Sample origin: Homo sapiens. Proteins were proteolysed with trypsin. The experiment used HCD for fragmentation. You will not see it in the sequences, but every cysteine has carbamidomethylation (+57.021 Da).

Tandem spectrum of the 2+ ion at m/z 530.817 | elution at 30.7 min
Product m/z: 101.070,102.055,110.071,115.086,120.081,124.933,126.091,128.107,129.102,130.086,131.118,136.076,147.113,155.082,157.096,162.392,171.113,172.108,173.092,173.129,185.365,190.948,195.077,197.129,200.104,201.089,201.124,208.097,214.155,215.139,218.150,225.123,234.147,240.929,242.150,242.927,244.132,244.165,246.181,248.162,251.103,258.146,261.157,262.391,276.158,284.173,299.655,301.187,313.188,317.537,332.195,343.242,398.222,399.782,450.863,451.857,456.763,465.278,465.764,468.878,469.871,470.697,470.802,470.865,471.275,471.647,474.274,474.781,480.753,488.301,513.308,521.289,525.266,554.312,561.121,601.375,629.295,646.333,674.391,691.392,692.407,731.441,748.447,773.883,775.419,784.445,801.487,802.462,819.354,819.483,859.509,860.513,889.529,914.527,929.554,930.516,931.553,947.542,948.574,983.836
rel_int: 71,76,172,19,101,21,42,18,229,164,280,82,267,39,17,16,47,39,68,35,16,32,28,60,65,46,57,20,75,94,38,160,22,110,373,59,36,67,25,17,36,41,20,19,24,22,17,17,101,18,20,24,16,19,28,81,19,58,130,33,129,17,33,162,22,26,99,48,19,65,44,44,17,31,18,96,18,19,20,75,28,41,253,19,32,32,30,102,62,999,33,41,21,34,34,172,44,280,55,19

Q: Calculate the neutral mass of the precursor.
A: First m/z − 1.00728, then × 2: 1059.619 Da.

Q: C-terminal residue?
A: Residue: lysine (K).

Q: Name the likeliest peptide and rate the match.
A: IQAFIRANK
Est. probability: 99%

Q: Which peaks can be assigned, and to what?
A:
imm Q	101.070
imm F	120.081
y(1)-H2O	129.102
y(1)-NH3	130.086
y(1)	147.113
int QA-CO	172.108
int QA	200.104
a(2)	214.155
b(2)-NH3	225.123
b(2)	242.150
y(2)-NH3	244.132
y(2)	261.157
y(5)++	301.187
b(3)	313.188
y(3)	332.195
y(8)-NH3++	465.764
y(4)-NH3	471.275
y(8)++	474.274
y(4)	488.301
y(5)	601.375
y(6)	748.447
y(7)-NH3	802.462
y(7)	819.483
b(8)	914.527
y(8)-NH3	930.516
y(8)	947.542

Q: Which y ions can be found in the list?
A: y1, y2, y3, y4, y5, y6, y7 and y8.

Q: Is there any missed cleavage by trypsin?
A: The chain stayed uncut after R6, which makes 1.

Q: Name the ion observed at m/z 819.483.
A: m/z 819.483 is identified as y(7), representing the last 7 residues (AFIRANK), charge 1+.

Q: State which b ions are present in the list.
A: b2, b3 and b8.